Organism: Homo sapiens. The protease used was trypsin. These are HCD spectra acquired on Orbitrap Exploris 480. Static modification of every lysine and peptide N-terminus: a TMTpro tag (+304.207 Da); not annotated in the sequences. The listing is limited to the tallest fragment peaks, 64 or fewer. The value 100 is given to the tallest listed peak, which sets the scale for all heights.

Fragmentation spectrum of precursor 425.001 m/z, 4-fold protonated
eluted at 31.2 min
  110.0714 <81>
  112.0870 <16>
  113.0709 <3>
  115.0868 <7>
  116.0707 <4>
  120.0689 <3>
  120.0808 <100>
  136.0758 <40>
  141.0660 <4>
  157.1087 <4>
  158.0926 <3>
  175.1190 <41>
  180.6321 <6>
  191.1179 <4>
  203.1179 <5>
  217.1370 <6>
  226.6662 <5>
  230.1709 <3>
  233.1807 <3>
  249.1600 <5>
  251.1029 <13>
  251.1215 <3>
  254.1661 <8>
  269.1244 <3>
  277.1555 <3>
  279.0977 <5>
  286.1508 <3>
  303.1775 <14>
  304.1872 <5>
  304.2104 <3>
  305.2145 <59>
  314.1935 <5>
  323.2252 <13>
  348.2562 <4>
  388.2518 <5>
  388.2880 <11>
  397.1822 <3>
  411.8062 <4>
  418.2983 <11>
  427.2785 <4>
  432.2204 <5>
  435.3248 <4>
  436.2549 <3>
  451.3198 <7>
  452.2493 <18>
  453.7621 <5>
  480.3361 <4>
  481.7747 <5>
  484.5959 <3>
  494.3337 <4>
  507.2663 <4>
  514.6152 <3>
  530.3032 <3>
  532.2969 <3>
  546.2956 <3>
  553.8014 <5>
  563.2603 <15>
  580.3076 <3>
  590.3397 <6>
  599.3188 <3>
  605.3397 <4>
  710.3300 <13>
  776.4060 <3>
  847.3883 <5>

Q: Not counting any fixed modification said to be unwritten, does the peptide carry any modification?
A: Modifications to report: none.

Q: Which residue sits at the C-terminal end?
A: R, that is, arginine.

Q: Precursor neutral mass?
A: 1695.975 Da, obtained as 4 × (m/z − 1.00728).

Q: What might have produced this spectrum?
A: LKHFMEQR [0.99]

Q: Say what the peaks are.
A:
- 175.1190: y1
- 303.1775: y2
- 432.2204: y3
- 563.2603: y4
- 710.3300: y5
- 847.3883: y6
- 418.2983: b1
- 494.3337: b3++
- 157.1087: y1-H2O
- 158.0926: y1-NH3
- 286.1508: y2-NH3
- 110.0714: H immonium
- 112.0870: R-NH3 immonium
- 120.0808: F immonium
- 305.2145: intact tag